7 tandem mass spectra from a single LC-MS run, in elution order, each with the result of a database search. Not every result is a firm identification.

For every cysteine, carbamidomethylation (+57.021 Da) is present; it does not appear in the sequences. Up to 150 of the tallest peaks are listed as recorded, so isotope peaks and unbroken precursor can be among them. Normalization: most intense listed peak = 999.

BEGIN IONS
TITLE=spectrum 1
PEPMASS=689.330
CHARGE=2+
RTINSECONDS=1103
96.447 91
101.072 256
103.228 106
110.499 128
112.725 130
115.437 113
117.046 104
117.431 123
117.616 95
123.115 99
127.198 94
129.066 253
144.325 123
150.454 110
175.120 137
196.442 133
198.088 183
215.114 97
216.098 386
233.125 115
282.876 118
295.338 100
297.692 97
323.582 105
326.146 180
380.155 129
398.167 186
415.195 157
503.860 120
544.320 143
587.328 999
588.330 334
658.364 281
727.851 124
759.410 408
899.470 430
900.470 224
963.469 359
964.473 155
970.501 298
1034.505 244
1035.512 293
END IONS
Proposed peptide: GASQAGM(+15.99)TAPGTR(+0.98)R (strong)
Modifications: oxidation on M7 and citrullination on R13; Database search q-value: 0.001; Residues the ladder does not order: G1-A2, G6-M7, P10-R13
Interpreted peaks: 101.072 (a2), 129.066 (b2), 175.120 (y1), 198.088 (b3-H2O), 216.098 (b3), 326.146 (b4-H2O), 398.167 (b5-NH3), 415.195 (b5), 587.328 (y5), 588.330 (y5 isotope), 658.364 (y6), 759.410 (y7), 899.470 (y9-CH4SO), 900.470 (y9-CH4SO isotope), 963.469 (y9), 964.473 (y9 isotope), 1034.505 (y10), 1035.512 (y10 isotope)

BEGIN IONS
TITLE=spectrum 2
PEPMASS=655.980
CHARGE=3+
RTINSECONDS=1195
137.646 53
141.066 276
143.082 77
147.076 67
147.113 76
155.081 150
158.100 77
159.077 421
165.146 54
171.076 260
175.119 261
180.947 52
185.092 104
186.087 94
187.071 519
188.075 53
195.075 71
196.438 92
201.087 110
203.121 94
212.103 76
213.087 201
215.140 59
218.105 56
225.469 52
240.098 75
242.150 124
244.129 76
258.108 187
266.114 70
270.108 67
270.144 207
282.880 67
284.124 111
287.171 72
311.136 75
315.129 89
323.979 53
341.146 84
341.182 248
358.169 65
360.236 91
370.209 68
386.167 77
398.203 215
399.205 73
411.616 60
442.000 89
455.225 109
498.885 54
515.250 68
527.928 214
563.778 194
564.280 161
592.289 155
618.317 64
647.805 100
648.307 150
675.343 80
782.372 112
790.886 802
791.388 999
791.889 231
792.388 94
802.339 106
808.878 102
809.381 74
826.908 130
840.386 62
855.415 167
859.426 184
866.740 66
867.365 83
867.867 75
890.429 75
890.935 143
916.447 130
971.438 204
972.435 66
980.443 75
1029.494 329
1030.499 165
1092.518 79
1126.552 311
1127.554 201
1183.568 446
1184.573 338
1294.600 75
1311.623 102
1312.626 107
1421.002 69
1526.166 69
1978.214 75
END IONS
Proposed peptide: GEAGAP(+15.99)GVQGPP(+15.99)GPSGEEGKR (moderate)
Interpreted peaks: 143.082 (int. P(+15.99)G-CO), 155.081 (int. GP), 159.077 (a2), 171.076 (int. P(+15.99)G), 175.119 (y1), 185.092 (int. AP(+15.99)), 186.087 (int. QG), 187.071 (b2), 188.075 (b2 isotope), 201.087 (int. EA), 240.098 (b3-H2O), 258.108 (b3), 270.144 (int. P(+15.99)GV), 315.129 (b4), 341.182 (int. AP(+15.99)GV), 358.169 (a5), 360.236 (y3), 386.167 (b5), 398.203 (int. P(+15.99)GVQ), 399.205 (int. P(+15.99)GVQ isotope), 455.225 (int. P(+15.99)GVQG), 515.250 (y10++), 563.778 (y11++), 564.280 (y11++ isotope), 592.289 (y12++), 618.317 (y5), 647.805 (y13-NH3++), 648.307 (y13-NH3++ isotope), 675.343 (y6), 782.372 (y16-NH3++), 790.886 (y16++), 791.388 (y16++ isotope), 791.889 (y16++ 2nd isotope), 792.388 (y16++ 3rd isotope), 840.386 (b10), 859.426 (y8), 890.429 (y19++), 890.935 (y19++ isotope), 916.447 (y9), 1029.494 (y10), 1030.499 (y10 isotope), 1126.552 (y11), 1127.554 (y11 isotope), 1183.568 (y12), 1184.573 (y12 isotope), 1294.600 (y13-NH3), 1311.623 (y13), 1312.626 (y13 isotope)

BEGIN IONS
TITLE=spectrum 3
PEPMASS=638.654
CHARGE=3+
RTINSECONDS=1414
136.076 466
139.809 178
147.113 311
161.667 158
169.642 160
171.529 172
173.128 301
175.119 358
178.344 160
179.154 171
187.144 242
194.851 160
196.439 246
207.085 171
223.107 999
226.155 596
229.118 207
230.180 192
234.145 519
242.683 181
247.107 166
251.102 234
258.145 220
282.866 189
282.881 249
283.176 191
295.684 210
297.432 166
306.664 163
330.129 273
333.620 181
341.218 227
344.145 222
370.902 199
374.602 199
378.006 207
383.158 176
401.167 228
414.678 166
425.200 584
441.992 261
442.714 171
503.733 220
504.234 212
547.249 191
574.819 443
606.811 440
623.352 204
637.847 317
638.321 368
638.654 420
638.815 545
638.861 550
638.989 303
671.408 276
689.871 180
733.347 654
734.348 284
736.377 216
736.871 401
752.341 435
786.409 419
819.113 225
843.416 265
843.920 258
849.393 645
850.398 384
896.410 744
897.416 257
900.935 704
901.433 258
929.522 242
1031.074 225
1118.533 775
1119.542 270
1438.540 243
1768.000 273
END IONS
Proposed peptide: LN(+0.98)DVAGPKPTAPSSQSESK (very strong)
Modifications: deamidation on N2; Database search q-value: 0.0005; Residues the ladder does not order: A5-K8, P9-A11, S13-E17
Interpreted peaks: 147.113 (y1), 229.118 (b2), 234.145 (y2), 283.176 (int. GPK), 330.129 (int. N(+0.98)DV), 344.145 (b3), 401.167 (int. N(+0.98)DVA), 425.200 (y8++), 638.654 (parent+++), 638.989 (parent+++ isotope), 736.377 (y15++), 752.341 (y7), 843.416 (y17++), 843.920 (y17++ isotope), 849.393 (y8), 850.398 (y8 isotope), 900.935 (y18++), 901.433 (y18++ isotope), 1118.533 (y11), 1119.542 (y11 isotope)

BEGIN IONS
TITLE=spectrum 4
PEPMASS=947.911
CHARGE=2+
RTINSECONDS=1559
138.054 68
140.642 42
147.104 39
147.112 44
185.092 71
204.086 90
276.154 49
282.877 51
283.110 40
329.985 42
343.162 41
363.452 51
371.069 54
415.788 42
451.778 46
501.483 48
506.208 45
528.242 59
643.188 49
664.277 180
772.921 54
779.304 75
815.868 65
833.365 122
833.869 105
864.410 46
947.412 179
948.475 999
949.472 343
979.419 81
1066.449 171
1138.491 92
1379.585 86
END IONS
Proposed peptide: ETPSTNQASSIN(+0.98)GTDDEK (strong)
Modifications: deamidation on N12; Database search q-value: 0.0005; Residues the ladder does not order: E1-T5, N6-A8, S10-I11, G13-T14
Interpreted peaks: 147.112 (y1), 276.154 (y2), 506.208 (y4), 528.242 (int. PSTNQ), 664.277 (y6), 779.304 (y7), 979.419 (y9), 1066.449 (y10), 1379.585 (y13)

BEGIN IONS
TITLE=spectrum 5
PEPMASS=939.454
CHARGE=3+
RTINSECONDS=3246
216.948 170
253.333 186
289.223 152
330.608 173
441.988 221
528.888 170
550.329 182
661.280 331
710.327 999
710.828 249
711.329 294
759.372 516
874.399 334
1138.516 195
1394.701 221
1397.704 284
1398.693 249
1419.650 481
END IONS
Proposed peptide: QQAETRPLAVTSDPPSYTN(+0.98)GGGGQEVR (weak)
Interpreted peaks: 661.280 (int. PPSYTN(+0.98)), 710.327 (y14++), 710.828 (y14++ isotope), 711.329 (y14++ 2nd isotope), 759.372 (y8), 874.399 (y9), 1138.516 (y11), 1397.704 (b13), 1419.650 (y14)

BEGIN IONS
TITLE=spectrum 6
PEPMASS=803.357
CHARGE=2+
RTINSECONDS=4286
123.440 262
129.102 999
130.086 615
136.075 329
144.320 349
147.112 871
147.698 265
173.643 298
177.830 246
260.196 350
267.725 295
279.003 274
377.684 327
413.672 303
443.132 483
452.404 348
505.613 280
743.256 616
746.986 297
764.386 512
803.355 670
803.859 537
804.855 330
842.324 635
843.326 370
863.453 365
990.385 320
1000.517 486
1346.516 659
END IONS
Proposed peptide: CN(-17.03)GQYHVFNNELK (weak) / CNGQ(-17.03)YHVFNNELK (very weak)
Too few site-determining ions to place the modification firmly.
Interpreted peaks, assuming the first: 129.102 (y1-H2O), 130.086 (y1-NH3), 136.075 (Y immonium), 147.112 (y1), 260.196 (y2), 443.132 (b4), 743.256 (b6), 764.386 (y6), 803.355 (parent++), 803.859 (parent++ isotope), 842.324 (b7), 843.326 (b7 isotope), 863.453 (y7), 1000.517 (y8), 1346.516 (b11)

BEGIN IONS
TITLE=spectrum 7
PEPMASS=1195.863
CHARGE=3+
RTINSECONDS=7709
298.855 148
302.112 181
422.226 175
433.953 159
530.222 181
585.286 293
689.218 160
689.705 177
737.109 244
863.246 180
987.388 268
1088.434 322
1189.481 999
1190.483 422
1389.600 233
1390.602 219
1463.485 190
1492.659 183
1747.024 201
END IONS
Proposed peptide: VEDWQRTMYGLDSGIQ(+0.98)SGATTVTTDDGDYSTSK (very weak) / VEDWQ(+0.98)RTMYGLDSGIQSGATTVTTDDGDYSTSK (very weak) / VEDWQRTMYGLDSGIQSGATTVTTDDGDYSTSK picked at isotope +1 (very weak)
Deamidation and a 13C precursor both add about 1 Da.
Interpreted peaks, assuming the first: 302.112 (int. DW), 422.226 (y4), 530.222 (b4), 585.286 (y5), 987.388 (y9), 1088.434 (y10), 1189.481 (y11), 1190.483 (y11 isotope), 1389.600 (y13), 1390.602 (y13 isotope)

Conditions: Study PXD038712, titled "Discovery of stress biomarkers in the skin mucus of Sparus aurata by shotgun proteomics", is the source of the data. Organism: Sparus aurata. Sample conditions: material: skin mucus; treatment: hypoxia. The proteins had been digested by trypsin. For these measurements the instrument was Q Exactive.